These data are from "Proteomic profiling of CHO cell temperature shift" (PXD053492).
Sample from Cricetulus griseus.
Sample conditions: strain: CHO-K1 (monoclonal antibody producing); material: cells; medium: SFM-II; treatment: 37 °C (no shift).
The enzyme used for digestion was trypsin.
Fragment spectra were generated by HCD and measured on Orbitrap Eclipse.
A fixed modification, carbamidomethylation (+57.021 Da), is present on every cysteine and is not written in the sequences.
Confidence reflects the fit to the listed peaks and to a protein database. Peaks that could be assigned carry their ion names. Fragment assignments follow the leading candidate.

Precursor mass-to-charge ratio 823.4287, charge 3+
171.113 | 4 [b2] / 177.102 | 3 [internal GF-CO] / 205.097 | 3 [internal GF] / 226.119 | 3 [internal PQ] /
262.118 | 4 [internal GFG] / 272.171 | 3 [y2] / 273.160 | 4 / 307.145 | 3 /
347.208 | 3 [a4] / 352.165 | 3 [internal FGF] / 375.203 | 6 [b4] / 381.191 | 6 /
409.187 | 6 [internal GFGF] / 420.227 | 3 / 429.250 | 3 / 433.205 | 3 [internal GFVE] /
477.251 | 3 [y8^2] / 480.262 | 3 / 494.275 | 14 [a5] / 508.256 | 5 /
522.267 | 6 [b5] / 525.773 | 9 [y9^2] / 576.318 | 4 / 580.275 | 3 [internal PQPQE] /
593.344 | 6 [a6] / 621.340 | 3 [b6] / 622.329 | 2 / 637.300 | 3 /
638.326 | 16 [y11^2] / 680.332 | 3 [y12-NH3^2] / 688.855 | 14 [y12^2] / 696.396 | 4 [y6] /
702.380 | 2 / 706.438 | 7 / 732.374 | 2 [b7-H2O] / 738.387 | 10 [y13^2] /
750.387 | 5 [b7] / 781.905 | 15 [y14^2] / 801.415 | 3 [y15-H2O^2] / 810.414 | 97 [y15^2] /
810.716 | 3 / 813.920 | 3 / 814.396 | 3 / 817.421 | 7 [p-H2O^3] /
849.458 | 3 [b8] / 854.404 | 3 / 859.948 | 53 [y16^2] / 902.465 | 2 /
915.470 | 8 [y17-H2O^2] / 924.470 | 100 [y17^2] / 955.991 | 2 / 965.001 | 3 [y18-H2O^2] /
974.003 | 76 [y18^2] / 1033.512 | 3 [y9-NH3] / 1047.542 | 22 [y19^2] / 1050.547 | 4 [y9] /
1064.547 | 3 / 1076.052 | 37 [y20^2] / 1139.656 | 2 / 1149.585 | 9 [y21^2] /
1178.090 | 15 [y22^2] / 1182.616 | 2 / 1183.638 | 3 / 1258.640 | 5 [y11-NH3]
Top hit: LGFGFVEVGSVTPQPQEGNPRPR
Est. probability: 99%
Mods: none | Formula: C110H170N32O33 | Error: +1.4 ppm | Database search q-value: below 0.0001 | Protein match: Dihydroorotate dehydrogenase (quinone), mitochondrial (Dhodh, G3HAH3) | Residues: 110-132